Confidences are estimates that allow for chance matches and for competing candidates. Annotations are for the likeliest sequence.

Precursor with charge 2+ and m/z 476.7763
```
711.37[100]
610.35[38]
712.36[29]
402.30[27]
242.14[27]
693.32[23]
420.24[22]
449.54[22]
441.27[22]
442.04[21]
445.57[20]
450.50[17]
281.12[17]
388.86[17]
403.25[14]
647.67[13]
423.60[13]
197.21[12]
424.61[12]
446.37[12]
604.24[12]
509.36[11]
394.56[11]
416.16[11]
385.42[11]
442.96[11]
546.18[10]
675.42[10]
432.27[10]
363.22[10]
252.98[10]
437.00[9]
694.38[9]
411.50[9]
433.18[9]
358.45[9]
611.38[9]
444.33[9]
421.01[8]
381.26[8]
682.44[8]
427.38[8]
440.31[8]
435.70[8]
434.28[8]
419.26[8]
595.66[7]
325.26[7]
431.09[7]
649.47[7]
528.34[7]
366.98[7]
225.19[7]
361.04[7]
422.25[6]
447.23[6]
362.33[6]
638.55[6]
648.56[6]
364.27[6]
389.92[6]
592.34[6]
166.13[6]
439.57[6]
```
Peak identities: 166.13: y1, 225.19: b2-NH3, 242.14: b2, 252.98: y2, 325.26: b3-H2O, 363.22: y3-H2O, 381.26: y3, 444.33: b4, 509.36: y4, 592.34: y5-H2O, 610.35: y5, 611.38: y5 isotope, 682.44: b6-H2O, 711.37: y6, 712.36: y6 isotope
Peptide call: LKTTKQSF
How sure: high
Molecular formula: C43H73N11O13; Monoisotopic mass: 951.5389 Da; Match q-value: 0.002

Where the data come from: Biological source: Homo sapiens. Recorded for this sample: material: plasma; extract: pull-down eluate, SDS-PAGE gel band, trypsin and chymotrypsin in-gel digest; fraction: gel spot 35. The protease used was chymotrypsin. Setup: LTQ Orbitrap, CID. Fragment tolerance: 0.5 m/z.